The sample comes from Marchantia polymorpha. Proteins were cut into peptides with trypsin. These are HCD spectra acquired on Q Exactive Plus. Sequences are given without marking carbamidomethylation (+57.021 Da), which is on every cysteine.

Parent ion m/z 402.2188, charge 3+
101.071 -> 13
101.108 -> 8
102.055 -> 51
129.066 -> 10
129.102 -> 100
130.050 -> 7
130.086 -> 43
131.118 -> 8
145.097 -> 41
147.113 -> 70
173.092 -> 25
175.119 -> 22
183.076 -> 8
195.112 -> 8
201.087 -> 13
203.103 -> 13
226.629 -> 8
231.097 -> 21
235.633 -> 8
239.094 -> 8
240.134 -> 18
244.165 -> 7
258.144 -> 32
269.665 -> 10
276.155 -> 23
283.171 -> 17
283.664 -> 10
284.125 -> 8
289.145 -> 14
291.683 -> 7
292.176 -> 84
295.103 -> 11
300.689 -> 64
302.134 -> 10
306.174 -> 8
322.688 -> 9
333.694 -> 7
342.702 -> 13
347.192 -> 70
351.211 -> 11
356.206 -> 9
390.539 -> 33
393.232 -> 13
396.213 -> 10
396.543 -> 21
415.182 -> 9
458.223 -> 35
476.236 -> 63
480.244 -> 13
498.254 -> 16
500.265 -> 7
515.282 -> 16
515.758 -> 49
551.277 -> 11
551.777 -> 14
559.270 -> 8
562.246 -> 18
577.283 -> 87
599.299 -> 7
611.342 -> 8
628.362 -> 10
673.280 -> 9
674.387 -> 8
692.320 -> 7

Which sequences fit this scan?
KKEELTEAEK
P(correct): 99%
Next best: none close

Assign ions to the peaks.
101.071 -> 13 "?"
101.108 -> 8 "a1"
102.055 -> 51 "imm E"
129.066 -> 10 "?"
129.102 -> 100 "b2 2+"
130.050 -> 7 "?"
130.086 -> 43 "y1-NH3"
131.118 -> 8 "?"
145.097 -> 41 "?"
147.113 -> 70 "y1"
173.092 -> 25 "int(EA-CO)"
175.119 -> 22 "?"
183.076 -> 8 "int(EA-H2O)"
195.112 -> 8 "?"
201.087 -> 13 "int(EA)"
203.103 -> 13 "int(TE-CO)"
226.629 -> 8 "?"
231.097 -> 21 "int(TE)"
235.633 -> 8 "?"
239.094 -> 8 "?"
240.134 -> 18 "?"
244.165 -> 7 "?"
258.144 -> 32 "b4 2+"
269.665 -> 10 "?"
276.155 -> 23 "y2"
283.171 -> 17 "?"
283.664 -> 10 "?"
284.125 -> 8 "int(TEA-H2O)"
289.145 -> 14 "y5 2+"
291.683 -> 7 "?"
292.176 -> 84 "?"
295.103 -> 11 "?"
300.689 -> 64 "?"
302.134 -> 10 "int(TEA)"
306.174 -> 8 "b5-NH3 2+"
322.688 -> 9 "?"
333.694 -> 7 "?"
342.702 -> 13 "?"
347.192 -> 70 "y3"
351.211 -> 11 "?"
356.206 -> 9 "b6-H2O 2+"
390.539 -> 33 "?"
393.232 -> 13 "?"
396.213 -> 10 "precursor-H2O 3+"
396.543 -> 21 "precursor-NH3 3+"
415.182 -> 9 "?"
458.223 -> 35 "y4-H2O"
476.236 -> 63 "y4"
480.244 -> 13 "?"
498.254 -> 16 "b4-NH3"
500.265 -> 7 "?"
515.282 -> 16 "b4"
515.758 -> 49 "?"
551.277 -> 11 "?"
551.777 -> 14 "?"
559.270 -> 8 "y5-H2O"
562.246 -> 18 "?"
577.283 -> 87 "y5"
599.299 -> 7 "?"
611.342 -> 8 "b5-NH3"
628.362 -> 10 "b5"
673.280 -> 9 "?"
674.387 -> 8 "?"
692.320 -> 7 "?"

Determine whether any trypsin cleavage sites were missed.
Missed cleavage count: 2; located after K1 and K2.

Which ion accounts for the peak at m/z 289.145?
The peak at m/z 289.145 belongs to y5 2+, i.e. the last 5 residues (TEAEK), charge 2+.

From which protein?
Uncharacterized protein (AXG93_598s1010, A0A176VWI2), residues 183 to 192.

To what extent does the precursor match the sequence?
We calculate m/z 402.2188, so the error is -0.1 ppm.